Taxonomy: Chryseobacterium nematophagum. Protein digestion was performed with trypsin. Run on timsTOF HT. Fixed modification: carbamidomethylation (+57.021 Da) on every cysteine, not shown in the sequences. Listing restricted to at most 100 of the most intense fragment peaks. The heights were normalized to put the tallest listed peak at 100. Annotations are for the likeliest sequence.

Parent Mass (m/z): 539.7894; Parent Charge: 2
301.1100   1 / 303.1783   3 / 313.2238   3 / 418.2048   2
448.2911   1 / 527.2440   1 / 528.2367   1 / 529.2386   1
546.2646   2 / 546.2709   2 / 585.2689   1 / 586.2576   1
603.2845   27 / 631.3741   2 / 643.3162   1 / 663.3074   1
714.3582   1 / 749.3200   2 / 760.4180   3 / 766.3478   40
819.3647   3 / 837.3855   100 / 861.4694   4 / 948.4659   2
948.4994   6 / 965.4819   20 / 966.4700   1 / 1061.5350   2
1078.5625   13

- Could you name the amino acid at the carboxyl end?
  R (arginine).

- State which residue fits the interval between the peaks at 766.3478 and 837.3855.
  The spacing comes out at 71.0377. That corresponds to alanine (A), residue mass 71.0371.

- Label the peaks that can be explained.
  * 303.1783 = y3 +AGR
* 418.2048 = y4 +D
* 546.2646 = y5 +Q
* 603.2845 = y6 +G
* 766.3478 = y7 +Y
* 837.3855 = y8 +A
* 965.4819 = y9 +K
* 313.2238 = b3 +LKA
* 529.2386 = y5-NH3
* 585.2689 = y6-H2O
* 586.2576 = y6-NH3
* 749.3200 = y7-NH3
* 1078.5625 = precursor

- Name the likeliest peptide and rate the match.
  LKAYGQDAGR
Match confidence: 0.99
Alternative assignments: -

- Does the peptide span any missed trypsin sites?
  1, namely after K2.

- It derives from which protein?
  DUF4468 domain-containing protein (D1632_10420, A0A3M7LDC8), residues 33 to 42.

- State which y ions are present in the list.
  y3, y4, y5, y6, y7, y8 and y9.